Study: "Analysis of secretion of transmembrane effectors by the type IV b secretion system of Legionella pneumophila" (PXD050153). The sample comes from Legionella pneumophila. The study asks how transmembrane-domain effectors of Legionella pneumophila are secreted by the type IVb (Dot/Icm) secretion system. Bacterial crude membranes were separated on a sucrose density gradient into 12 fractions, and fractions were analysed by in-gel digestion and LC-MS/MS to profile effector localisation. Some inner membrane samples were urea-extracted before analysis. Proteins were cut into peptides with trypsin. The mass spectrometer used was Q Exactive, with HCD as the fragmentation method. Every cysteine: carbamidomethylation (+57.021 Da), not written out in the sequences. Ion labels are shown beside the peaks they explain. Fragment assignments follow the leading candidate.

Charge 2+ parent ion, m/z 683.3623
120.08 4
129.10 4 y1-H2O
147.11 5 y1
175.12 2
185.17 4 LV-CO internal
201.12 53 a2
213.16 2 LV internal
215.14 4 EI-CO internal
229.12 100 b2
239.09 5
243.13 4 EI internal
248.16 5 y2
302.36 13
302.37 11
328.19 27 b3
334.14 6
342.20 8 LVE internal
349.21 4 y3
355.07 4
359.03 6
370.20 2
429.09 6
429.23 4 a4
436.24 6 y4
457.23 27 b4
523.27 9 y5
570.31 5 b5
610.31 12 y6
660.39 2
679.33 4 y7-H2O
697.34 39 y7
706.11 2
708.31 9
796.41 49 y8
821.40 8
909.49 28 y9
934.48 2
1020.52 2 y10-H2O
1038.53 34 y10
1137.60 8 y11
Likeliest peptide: DLVEIVSSSSTTK [very strong, 99%]
PTMs: none
Chemical formula: C57H100N14O24
Calculated monoisotopic mass: 1364.7035 Da
Precursor error: +4.8 ppm
Intensity explained: 85%
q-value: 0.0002
Precursor neutral mass: 1364.710 Da
Order taken from the database: D1-L2